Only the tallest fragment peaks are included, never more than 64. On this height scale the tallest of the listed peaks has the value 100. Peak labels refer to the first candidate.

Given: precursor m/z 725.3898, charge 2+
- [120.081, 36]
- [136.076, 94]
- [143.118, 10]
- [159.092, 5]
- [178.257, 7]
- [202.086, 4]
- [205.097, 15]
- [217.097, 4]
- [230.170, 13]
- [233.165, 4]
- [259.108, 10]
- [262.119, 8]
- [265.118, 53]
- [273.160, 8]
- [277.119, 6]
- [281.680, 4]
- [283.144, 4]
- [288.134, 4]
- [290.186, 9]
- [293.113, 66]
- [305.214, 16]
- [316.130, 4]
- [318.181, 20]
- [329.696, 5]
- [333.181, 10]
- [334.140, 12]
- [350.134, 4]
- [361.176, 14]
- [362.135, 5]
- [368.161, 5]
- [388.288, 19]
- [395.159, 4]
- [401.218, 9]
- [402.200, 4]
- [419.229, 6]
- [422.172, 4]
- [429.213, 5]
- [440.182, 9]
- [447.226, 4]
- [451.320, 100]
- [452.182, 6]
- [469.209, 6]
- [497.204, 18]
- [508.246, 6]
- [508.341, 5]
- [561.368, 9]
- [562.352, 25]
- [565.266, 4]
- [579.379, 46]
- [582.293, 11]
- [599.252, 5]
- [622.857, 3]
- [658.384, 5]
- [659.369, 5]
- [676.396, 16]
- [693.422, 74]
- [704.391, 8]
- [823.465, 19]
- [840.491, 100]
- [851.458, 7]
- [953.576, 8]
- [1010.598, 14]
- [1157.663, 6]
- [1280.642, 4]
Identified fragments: 120.081 is immonium F, 136.076 is immonium Y, 205.097 is int. FG, 259.108 is int. EF-H2O, 262.119 is int. FN, 265.118 is a2, 277.119 is int. EF, 293.113 is b2, 305.214 is intact tag, 316.130 is int. EFG-H2O, 318.181 is int. FGI, 334.140 is int. EFG, 422.172 is b3-H2O, 440.182 is b3, 447.226 is int. EFGI, 451.320 is y1, 469.209 is a4, 497.204 is b4, 561.368 is y2-H2O, 562.352 is y2-NH3, 579.379 is y2, 676.396 is y3-NH3, 693.422 is y3, 823.465 is y4-NH3, 840.491 is y4, 953.576 is y5, 1010.598 is y6, 1157.663 is y7
Possible sequences:
  YEFGIFNQK[TMTpro] (99%)
Precursor mass error: +1.8 ppm
Backbone bonds with an ion: 7 of 8
Order taken from the database: Y1-E2

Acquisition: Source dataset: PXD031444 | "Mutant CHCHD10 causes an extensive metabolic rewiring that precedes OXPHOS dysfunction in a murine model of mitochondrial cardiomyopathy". The sample under study is from Mus musculus. The sample: material: heart. The peptides result from digestion with trypsin. How were the spectra acquired? On Orbitrap Fusion Lumos, using HCD.